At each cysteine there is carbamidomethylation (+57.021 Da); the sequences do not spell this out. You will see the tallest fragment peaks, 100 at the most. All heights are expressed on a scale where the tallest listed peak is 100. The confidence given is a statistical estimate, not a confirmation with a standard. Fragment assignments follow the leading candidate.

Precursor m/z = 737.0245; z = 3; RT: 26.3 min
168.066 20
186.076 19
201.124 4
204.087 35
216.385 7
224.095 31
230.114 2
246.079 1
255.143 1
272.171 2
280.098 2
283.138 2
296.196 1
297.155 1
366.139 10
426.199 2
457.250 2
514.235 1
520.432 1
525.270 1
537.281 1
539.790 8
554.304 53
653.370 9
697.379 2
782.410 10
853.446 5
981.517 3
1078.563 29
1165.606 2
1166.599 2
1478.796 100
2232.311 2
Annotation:
* 272.171 = y2
* 457.250 = y4
* 554.304 = y5
* 653.370 = y6
* 782.410 = y7
* 853.446 = y8
* 981.517 = y10
* 1078.563 = y11
* 539.790 = y11(2+)
* 1165.606 = y12
* 201.124 = b2
* 697.379 = b8
* 255.143 = y2-17
* 537.281 = y5-17
* 296.196 = b3-18
* 168.066 = HexNAc-2H2O oxonium
* 186.076 = HexNAc-H2O oxonium
* 204.087 = HexNAc oxonium
* 366.139 = HexHexNAc oxonium
* 1478.796 = Y0
* 283.138 = internal-PGQ
* 297.155 = internal-PGAA
* 426.199 = internal-PGAAE
Best match: VTISPGAAEVPGQPR with O-linked sugar of composition HexNAc2Hex2 (+730.264 Da) (unlocalised), 0.90

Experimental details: Origin (species): Mus musculus. The protein sample was treated with trypsin for digestion. Mass spectrometer used: Q Exactive HF.